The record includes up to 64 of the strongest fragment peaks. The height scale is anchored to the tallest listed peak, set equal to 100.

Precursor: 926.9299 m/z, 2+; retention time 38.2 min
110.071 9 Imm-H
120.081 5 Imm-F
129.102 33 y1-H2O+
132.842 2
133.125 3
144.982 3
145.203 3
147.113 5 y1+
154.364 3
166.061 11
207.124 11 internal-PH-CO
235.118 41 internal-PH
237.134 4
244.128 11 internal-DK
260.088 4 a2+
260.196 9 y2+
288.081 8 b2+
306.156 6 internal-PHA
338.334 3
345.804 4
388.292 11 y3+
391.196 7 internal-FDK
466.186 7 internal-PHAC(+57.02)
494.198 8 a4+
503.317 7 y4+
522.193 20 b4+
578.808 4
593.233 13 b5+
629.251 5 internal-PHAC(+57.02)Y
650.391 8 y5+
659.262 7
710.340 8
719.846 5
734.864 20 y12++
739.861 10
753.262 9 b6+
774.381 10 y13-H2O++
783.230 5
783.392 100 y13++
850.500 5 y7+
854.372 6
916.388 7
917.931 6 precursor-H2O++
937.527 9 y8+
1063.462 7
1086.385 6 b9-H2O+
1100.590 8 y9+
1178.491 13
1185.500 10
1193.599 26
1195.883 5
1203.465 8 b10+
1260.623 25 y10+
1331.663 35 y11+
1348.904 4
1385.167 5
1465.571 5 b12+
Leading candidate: (+57.02)-DDPHAC(+57.02)YSTVFDKLK
Conf.: 45%
Competing matches: DD(+57.02)PHAC(+57.02)YSTVFDKLK (prob. 15%); D(+57.02)DPHAC(+57.02)YSTVFDKLK (prob. 15%); other (prob. 25%)
Too few site-determining ions to place the modification firmly.

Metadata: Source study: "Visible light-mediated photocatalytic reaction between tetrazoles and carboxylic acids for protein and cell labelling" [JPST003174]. Conditions of this sample: material: bovine serum albumin protein. Proteins were proteolysed with trypsin. The data were collected using HCD fragmentation.